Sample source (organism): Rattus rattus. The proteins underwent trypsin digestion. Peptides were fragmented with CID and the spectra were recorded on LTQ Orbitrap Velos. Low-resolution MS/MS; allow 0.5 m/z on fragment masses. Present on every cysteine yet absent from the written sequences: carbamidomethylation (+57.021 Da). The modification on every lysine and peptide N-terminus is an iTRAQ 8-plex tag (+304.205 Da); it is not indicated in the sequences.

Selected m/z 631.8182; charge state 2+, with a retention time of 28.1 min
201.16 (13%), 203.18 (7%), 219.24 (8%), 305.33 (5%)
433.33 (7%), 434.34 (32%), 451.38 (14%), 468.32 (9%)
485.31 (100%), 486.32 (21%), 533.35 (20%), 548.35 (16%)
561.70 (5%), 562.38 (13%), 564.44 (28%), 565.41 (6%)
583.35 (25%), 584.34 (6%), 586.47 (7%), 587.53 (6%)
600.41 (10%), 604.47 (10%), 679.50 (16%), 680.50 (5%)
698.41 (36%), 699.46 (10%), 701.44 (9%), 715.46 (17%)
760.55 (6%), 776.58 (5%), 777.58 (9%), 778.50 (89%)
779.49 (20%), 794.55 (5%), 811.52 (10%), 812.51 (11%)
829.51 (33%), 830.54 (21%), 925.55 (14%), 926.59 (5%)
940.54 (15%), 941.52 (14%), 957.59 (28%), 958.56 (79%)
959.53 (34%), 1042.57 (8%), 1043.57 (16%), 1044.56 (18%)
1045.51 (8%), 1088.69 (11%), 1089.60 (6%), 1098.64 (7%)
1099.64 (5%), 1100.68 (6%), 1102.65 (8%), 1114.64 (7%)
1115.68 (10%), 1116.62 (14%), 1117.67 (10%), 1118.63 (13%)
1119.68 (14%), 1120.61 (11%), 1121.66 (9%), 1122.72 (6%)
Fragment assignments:
| m/z | ion |
|---|---|
| 434.34 | b1 |
| 468.32 | y3-17 |
| 485.31 | y3 |
| 486.32 | y3 isotope |
| 562.38 | b2 |
| 583.35 | y4-17 |
| 584.34 | y4-17 isotope |
| 600.41 | y4 |
| 701.44 | y5 |
| 760.55 | b4-18 |
| 778.50 | b4 |
| 779.49 | b4 isotope |
| 829.51 | y6 |
| 830.54 | y6 isotope |
| 925.55 | b5 |
| 926.59 | b5 isotope |
| 1088.69 | b6 |
| 1089.60 | b6 isotope |
Peptide candidates:
#1 EQTDFYR	confident
Elemental formula: C49[13C]7H83N14[15N]O18; Theoretical neutral mass: 1261.6246 Da; Matched intensity: 41%; Bond coverage: 6 of 6; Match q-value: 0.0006; Protein: Chromodomain-helicase-DNA-binding protein 8 (Chd8, Q9JIX5); Measured neutral mass: 1261.622 Da; Stretches of unproven order: none